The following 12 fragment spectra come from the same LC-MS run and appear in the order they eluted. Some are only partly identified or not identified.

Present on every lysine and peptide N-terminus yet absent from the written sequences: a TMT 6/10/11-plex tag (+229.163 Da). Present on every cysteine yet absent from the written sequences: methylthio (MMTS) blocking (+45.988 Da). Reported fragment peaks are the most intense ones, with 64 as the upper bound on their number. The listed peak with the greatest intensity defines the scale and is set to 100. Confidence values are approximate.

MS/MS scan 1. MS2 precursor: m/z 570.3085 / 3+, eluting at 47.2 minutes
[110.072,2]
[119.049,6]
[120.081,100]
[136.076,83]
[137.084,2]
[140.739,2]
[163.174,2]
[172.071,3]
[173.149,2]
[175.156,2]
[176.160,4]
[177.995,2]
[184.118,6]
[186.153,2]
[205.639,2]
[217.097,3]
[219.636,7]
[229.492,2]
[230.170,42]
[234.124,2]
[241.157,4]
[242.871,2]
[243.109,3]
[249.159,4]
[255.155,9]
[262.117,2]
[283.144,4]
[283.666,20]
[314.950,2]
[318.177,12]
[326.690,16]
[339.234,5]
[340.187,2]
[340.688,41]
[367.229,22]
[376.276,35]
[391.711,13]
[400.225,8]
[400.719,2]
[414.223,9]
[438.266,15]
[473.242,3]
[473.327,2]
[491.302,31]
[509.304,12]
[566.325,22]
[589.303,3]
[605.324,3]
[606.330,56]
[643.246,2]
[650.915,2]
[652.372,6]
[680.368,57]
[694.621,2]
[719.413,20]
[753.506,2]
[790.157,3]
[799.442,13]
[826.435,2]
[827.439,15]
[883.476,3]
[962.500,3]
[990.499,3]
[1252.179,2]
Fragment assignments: 376.28 = y1 | 491.30 = y2 | 606.33 = y3 | 719.41 = y4 | 367.23 = b1 | 184.12 = b1++ | 438.27 = b2 | 219.64 = b2++ | 509.30 = b3 | 255.16 = b3++ | 566.33 = b4 | 283.67 = b4++ | 680.37 = b5 | 340.69 = b5++ | 827.44 = b6 | 414.22 = b6++ | 990.50 = b7 | 589.30 = y3-NH3 | 339.23 = a1 | 652.37 = a5 | 799.44 = a6 | 962.50 = a7 | 172.07 = int(GN) | 234.12 = int(NF-CO) | 243.11 = int(AGN) | 262.12 = int(NF) | 110.07 = imm H | 120.08 = imm F | 136.08 = imm Y | 230.17 = intact tag
Shortlist:
1. HAAGNFYIN(deam)DK (90%)
Modified residues: deamidation on N9

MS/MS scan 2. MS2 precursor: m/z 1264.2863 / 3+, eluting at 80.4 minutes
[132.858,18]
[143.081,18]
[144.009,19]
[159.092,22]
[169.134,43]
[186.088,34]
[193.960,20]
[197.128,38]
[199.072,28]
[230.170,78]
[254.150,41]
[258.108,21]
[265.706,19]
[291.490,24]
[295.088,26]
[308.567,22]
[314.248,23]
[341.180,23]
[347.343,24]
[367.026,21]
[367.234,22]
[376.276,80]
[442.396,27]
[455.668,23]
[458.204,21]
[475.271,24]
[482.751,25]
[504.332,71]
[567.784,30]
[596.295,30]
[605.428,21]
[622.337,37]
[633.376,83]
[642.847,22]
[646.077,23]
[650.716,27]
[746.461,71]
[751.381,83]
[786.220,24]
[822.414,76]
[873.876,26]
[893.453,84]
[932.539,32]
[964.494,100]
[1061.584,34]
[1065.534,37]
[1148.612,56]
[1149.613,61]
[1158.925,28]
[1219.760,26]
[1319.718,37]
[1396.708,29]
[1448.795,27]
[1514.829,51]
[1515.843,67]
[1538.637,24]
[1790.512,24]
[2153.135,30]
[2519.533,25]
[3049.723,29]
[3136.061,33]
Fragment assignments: 376.28 = y1 | 504.33 = y2 | 633.38 = y3 | 746.46 = y4 | 932.54 = y5 | 1061.58 = y6 | 1148.61 = y7 | 1514.83 = y11 | 475.27 = b3 | 622.34 = b4 | 751.38 = b5 | 822.41 = b6 | 893.45 = b7 | 964.49 = b8 | 1065.53 = b9 | 143.08 = int(AA) | 169.13 = int(PV-CO) | 197.13 = int(PV) | 254.15 = int(PVG) | 258.11 = int(EQ) | 341.18 = int(SPVG) | 367.23 = int(PVGI) | 159.09 = imm W | 230.17 = intact tag | 1149.61 = y7 isotope | 1515.84 = y11 isotope
Shortlist:
1. GTSFEAAATSGGSASSEN(deam)ASSTSPVGISEWLEQK as its M+1 isotope (80%)
2. GTSFEAAATSGGSASSENASSTSPVGISEWLEQK as its M+2 isotope (10%)
Deamidation and a 13C precursor both add about 1 Da.

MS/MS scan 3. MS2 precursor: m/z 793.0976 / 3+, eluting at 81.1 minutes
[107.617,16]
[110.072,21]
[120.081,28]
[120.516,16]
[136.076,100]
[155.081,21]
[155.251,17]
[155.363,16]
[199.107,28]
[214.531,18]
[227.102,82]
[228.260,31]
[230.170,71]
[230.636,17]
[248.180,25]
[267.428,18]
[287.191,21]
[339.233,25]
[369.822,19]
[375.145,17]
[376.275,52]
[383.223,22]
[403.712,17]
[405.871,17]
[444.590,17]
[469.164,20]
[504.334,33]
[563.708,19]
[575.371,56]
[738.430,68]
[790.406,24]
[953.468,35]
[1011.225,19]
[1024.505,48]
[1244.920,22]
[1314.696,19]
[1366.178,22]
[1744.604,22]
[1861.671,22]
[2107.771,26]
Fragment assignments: 376.28 = y1 | 504.33 = y2 | 575.37 = y3 | 738.43 = y4 | 383.22 = b1 | 790.41 = b4 | 953.47 = b5 | 1024.51 = b6 | 199.11 = int(PE-CO) | 227.10 = int(PE) | 110.07 = imm H | 120.08 = imm F | 136.08 = imm Y | 230.17 = intact tag
Shortlist:
1. H(ox)PYFYAPELLYYAQK (70%)
2. another sequence or form (30%)

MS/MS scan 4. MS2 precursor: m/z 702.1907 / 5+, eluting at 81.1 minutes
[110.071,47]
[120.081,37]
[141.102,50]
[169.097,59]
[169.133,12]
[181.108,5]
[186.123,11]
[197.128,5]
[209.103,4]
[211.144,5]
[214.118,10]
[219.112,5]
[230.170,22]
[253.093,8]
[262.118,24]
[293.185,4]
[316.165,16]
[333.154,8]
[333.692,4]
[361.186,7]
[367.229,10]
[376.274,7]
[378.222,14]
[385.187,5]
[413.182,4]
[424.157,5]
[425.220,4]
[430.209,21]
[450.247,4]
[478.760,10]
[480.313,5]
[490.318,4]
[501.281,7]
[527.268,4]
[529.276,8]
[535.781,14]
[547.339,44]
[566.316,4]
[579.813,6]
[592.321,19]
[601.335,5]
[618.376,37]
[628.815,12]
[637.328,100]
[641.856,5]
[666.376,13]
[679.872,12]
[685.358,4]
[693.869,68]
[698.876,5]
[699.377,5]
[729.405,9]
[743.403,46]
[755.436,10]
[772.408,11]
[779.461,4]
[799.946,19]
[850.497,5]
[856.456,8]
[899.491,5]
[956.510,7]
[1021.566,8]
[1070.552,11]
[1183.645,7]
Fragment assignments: 376.27 = y1 | 490.32 = y2 | 547.34 = y3 | 618.38 = y4 | 755.44 = y5 | 378.22 = y5++ | 899.49 = y7 | 450.25 = y7++ | 956.51 = y8 | 478.76 = y8++ | 1070.55 = y9 | 535.78 = y9++ | 1183.65 = y10 | 592.32 = y10++ | 641.86 = y11++ | 698.88 = y12++ | 772.41 = y13++ | 856.46 = y15++ | 367.23 = b1 | 480.31 = b2 | 666.38 = b4 | 333.69 = b4++ | 779.46 = b5 | 850.50 = b6 | 1021.57 = b8 | 579.81 = b9++ | 637.33 = b10++ | 425.22 = b10+++ | 693.87 = b11++ | 743.40 = b12++ | 799.95 = b13++ | 527.27 = y9-NH3++ | 628.82 = b10-NH3++ | 685.36 = b11-NH3++ | 141.10 = int(PA-CO) | 169.10 = int(PA) | 169.13 = int(PV-CO) | 181.11 = int(HA-CO) | 186.12 = int(NV-CO) | 197.13 = int(PV) | 209.10 = int(HA) | 211.14 = int(LP) | 214.12 = int(NV) | 219.11 = int(AF) | 253.09 = int(HD) | 262.12 = int(FN) | 316.17 = int(PAF) | 333.15 = int(AFN) | 361.19 = int(FNV) | 424.16 = int(GNHD) | 430.21 = int(PAFN) | 529.28 = int(PAFNV) | 110.07 = imm H | 120.08 = imm F | 230.17 = intact tag | 699.38 = y12++ isotope
Shortlist:
1. HIADLAGNHDLVLPVPAFNVINGGSHAGNK as its M+1 isotope (99%)
Modified residues: only the fixed ones
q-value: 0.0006

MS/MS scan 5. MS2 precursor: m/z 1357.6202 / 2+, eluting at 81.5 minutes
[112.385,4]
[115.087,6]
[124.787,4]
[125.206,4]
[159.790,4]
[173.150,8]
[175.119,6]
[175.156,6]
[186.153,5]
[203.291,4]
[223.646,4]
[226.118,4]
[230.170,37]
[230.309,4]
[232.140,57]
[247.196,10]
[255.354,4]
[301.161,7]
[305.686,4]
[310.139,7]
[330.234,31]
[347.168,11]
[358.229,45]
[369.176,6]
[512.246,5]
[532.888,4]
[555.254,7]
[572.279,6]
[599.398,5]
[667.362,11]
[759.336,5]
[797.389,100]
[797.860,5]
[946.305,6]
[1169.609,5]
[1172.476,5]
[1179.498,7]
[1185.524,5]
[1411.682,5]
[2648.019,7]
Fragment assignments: 175.12 = y1 | 232.14 = y2 | 347.17 = y3 | 572.28 = y5 | 797.39 = y7 | 1185.52 = y10 | 358.23 = b1 | 667.36 = b4 | 555.25 = y5-NH3 | 330.23 = a1 | 226.12 = int(PQ) | 310.14 = int(PPD) | 230.17 = intact tag
Shortlist:
1. QPPDSGPMCDLLWSDPQPQN(deam)GR (90%)
Modified residues: deamidation on N20
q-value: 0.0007

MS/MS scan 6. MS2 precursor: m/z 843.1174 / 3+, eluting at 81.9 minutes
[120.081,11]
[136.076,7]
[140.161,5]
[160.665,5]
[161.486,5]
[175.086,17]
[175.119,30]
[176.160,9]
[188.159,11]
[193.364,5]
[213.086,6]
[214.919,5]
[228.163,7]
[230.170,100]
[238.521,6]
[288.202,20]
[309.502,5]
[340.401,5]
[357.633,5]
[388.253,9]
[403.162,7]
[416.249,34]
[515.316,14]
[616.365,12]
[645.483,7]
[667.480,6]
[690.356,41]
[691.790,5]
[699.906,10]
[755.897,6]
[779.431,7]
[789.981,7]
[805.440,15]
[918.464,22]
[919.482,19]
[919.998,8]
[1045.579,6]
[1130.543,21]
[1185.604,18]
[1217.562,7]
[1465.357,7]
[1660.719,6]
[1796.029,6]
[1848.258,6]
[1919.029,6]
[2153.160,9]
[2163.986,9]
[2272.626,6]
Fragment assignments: 175.12 = y1 | 288.20 = y2 | 690.36 = y5 | 918.46 = y7 | 1130.54 = y9 | 416.25 = b1 | 515.32 = b2 | 616.37 = b3 | 779.43 = b4 | 805.44 = b9++ | 388.25 = a1 | 213.09 = int(PD) | 403.16 = int(AW(ox)E) | 120.08 = imm F | 136.08 = imm Y | 230.17 = intact tag
Shortlist:
1. WVTYFNKPDIDAW(ox)ELR (70%)
2. another sequence or form (30%)

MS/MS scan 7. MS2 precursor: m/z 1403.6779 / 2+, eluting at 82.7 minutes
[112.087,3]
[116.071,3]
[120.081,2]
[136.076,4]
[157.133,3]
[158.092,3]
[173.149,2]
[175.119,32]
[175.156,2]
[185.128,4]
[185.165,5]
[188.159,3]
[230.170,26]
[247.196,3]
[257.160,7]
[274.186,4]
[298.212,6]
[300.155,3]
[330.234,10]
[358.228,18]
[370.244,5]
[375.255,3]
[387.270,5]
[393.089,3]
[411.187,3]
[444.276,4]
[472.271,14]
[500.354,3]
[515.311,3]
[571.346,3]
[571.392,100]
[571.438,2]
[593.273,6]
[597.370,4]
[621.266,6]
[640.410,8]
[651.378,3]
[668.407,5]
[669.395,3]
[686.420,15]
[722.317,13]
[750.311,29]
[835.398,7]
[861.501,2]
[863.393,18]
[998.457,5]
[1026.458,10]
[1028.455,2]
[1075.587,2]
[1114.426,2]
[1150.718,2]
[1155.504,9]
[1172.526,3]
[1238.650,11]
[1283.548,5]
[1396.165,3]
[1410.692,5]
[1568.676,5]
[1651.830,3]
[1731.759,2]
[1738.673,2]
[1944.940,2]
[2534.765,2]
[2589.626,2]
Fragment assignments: 175.12 = y1 | 274.19 = y2 | 387.27 = y3 | 500.35 = y4 | 571.39 = y5 | 686.42 = y6 | 1075.59 = y9 | 1238.65 = y10 | 1410.69 = y12 | 1651.83 = y14 | 358.23 = b1 | 472.27 = b2 | 621.27 = b3 | 750.31 = b4 | 863.39 = b5 | 1026.46 = b6 | 1155.50 = b7 | 1283.55 = b8 | 1568.68 = b11 | 1731.76 = b12 | 158.09 = y1-NH3 | 257.16 = y2-NH3 | 370.24 = y3-NH3 | 669.40 = y6-NH3 | 330.23 = a1 | 444.28 = a2 | 593.27 = a3 | 722.32 = a4 | 835.40 = a5 | 998.46 = a6 | 157.13 = int(AL-CO) | 185.13 = int(AL) | 298.21 = int(ALL) | 300.16 = int(N(deam)AL) | 393.09 = int(NCE) | 112.09 = imm R-NH3 | 120.08 = imm F | 136.08 = imm Y | 230.17 = intact tag
Shortlist:
1. QNCELYEQLGDYNFQN(deam)ALLVR (98%)
Modified residues: deamidation on N16
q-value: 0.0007

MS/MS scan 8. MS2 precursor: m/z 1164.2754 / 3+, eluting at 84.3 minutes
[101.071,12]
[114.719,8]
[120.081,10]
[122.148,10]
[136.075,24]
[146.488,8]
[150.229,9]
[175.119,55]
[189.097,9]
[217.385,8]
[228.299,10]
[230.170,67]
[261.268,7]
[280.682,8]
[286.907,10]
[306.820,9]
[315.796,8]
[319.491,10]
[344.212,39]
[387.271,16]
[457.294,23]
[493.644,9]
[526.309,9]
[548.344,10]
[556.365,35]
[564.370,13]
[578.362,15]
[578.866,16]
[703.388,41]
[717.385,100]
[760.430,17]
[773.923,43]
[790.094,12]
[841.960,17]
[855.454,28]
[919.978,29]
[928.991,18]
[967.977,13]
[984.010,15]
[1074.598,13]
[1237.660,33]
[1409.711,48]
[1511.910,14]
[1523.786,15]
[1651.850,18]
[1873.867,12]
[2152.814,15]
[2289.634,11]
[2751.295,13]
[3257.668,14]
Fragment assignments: 175.12 = y1 | 387.27 = y3 | 1074.60 = y9 | 1237.66 = y10 | 1409.71 = y12 | 344.21 = b1 | 457.29 = b2 | 556.37 = b3 | 578.36 = b6++ | 717.39 = b8++ | 773.92 = b9++ | 855.45 = b10++ | 919.98 = b11++ | 984.01 = b12++ | 101.07 = imm Q | 120.08 = imm F | 136.08 = imm Y | 230.17 = intact tag | 578.87 = b6++ isotope
Shortlist:
1. NLVKQNCELYEQLGDYNFQNALLVR as its M+2 isotope (95%)
Modified residues: only the fixed ones
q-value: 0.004

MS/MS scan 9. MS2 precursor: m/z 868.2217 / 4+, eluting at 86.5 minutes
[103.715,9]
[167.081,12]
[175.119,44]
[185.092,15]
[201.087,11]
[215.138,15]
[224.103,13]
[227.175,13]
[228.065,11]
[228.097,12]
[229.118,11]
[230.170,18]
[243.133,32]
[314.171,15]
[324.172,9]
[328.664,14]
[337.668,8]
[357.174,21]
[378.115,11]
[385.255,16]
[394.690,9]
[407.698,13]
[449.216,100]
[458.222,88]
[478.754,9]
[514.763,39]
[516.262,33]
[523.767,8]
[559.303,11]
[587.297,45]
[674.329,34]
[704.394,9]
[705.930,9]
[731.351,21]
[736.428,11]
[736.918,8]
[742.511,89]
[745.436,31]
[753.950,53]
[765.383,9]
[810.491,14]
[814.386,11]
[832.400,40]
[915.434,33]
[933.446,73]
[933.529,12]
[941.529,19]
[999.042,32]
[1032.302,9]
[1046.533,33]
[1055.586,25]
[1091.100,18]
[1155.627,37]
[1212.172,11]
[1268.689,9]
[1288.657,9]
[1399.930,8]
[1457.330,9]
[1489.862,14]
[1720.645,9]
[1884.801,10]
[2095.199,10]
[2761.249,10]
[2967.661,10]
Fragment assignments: 175.12 = y1 | 385.26 = y3 | 742.51 = y4 | 753.95 = y11++ | 810.49 = y12++ | 941.53 = y14++ | 999.04 = y15++ | 1055.59 = y16++ | 1091.10 = y17++ | 1155.63 = y18++ | 1212.17 = y19++ | 516.26 = b3 | 587.30 = b4 | 674.33 = b5 | 731.35 = b6 | 832.40 = b7 | 933.45 = b8 | 1046.53 = b9 | 1288.66 = b11 | 1489.86 = y11-NH3 | 745.44 = y11-NH3++ | 814.39 = b7-H2O | 915.43 = b8-H2O | 559.30 = a4 | 201.09 = int(EA) | 215.14 = int(TL) | 227.18 = int(LL) | 229.12 = int(LD) | 243.13 = int(LE) | 314.17 = int(LEA) | 378.12 = int(LDC) | 230.17 = intact tag
Shortlist:
1. DGNASGTTLLEALDCILPPTRPTDKPLR as its M+1 isotope (99%)
Modified residues: only the fixed ones
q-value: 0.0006

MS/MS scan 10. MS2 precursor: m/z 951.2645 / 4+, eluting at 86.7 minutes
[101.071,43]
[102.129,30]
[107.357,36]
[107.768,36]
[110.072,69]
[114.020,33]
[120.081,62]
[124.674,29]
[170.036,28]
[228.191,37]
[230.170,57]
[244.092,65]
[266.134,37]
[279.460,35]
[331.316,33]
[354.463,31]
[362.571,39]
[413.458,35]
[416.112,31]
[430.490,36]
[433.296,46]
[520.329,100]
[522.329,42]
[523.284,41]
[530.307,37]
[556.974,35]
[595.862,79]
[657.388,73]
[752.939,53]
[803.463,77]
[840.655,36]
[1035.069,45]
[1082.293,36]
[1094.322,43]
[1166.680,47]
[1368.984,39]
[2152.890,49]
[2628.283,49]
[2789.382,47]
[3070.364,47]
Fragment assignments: 433.30 = y2 | 520.33 = y3 | 657.39 = y4 | 522.33 = b5++ | 595.86 = b6++ | 752.94 = b9++ | 803.46 = b10++ | 101.07 = imm Q | 110.07 = imm H | 120.08 = imm F | 230.17 = intact tag
Shortlist:
1. IKVDEFVTNTLSFDQINEAFELMHSGK as its M+2 isotope (90%)
Modified residues: only the fixed ones
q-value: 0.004

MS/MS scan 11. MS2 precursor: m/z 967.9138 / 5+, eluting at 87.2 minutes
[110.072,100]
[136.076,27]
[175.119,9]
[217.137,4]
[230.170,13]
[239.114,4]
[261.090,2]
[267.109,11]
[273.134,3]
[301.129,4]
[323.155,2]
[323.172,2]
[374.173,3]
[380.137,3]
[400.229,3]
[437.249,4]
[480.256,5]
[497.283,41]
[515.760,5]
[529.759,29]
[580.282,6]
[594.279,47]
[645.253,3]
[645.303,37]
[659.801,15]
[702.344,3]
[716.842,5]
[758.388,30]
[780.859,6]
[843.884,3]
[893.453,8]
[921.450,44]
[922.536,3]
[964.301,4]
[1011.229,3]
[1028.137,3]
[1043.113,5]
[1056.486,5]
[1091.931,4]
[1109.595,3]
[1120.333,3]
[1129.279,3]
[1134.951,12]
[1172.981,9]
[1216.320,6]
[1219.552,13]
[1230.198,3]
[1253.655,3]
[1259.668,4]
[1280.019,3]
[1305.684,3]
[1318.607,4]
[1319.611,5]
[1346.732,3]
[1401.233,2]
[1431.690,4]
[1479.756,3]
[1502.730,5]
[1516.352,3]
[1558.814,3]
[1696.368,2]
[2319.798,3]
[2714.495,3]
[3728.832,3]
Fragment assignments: 175.12 = y1 | 400.23 = y4 | 497.28 = y5 | 1056.49 = y10 | 1219.55 = y11 | 1502.73 = y14 | 1109.60 = y19++ | 1091.93 = y27+++ | 1216.32 = y30+++ | 645.30 = b4 | 758.39 = b5 | 921.45 = b6 | 529.76 = b7++ | 594.28 = b8++ | 1318.61 = b9 | 659.80 = b9++ | 1431.69 = b10 | 780.86 = b11++ | 1134.95 = b25+++ | 480.26 = y5-NH3 | 843.88 = b13-H2O++ | 893.45 = a6 | 239.11 = int(HE-CO) | 261.09 = int(EM) | 267.11 = int(HE) | 273.13 = int(YH-CO) | 301.13 = int(YH) | 323.17 = int(PPGA) | 374.17 = int(EMI) | 110.07 = imm H | 136.08 = imm Y | 230.17 = intact tag | 1319.61 = b9 isotope
Shortlist:
1. EGNDLYHEMIESGVINLKDATSKVALVYGQMNEPPGAR as its M+2 isotope (85%)
2. another sequence or form (15%)
Modified residues: only the fixed ones
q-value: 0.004

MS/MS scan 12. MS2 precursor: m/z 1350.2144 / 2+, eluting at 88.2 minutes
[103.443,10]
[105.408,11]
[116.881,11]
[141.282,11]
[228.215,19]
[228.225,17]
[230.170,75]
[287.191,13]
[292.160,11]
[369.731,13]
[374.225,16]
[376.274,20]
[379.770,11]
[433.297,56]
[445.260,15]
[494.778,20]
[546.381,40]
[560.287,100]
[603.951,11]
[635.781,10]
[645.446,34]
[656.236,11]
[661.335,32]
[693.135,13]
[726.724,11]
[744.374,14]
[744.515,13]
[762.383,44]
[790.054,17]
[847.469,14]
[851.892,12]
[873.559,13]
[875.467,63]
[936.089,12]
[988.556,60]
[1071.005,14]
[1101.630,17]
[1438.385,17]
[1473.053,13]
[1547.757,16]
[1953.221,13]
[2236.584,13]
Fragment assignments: 376.27 = y1 | 433.30 = y2 | 546.38 = y3 | 645.45 = y4 | 744.52 = y5 | 873.56 = y6 | 287.19 = b1 | 374.23 = b2 | 445.26 = b3 | 560.29 = b4 | 661.34 = b5 | 762.38 = b6 | 875.47 = b7 | 988.56 = b8 | 1101.63 = b9 | 1547.76 = b13 | 744.37 = b6-H2O | 847.47 = a7 | 230.17 = intact tag
Shortlist:
1. GSADTTIIISDEDFMEVVLGK as its M+1 isotope (99%)
Modified residues: only the fixed ones
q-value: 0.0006

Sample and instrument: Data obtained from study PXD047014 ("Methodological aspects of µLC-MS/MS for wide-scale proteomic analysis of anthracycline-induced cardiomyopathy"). Taxon: Oryctolagus cuniculus. The study tests whether microflow LC-MS/MS can replace nanoflow LC-MS/MS for deep TMT-based proteomics, applied to rabbit left ventricular myocardium from severe daunorubicin-induced cardiomyopathy. Three daunorubicin-treated and three saline control rabbits were TMT-labelled, pooled, and analysed after 1D or 2D (high-pH fractionation) separation. Conditions of this sample: strain: New Zealand White; material: left ventricular myocardium; tmt channels: daunorubicin-treated and saline control, 3 animals each. The digestion used trypsin. The instrument in this experiment was Q Exactive; ions were fragmented by HCD.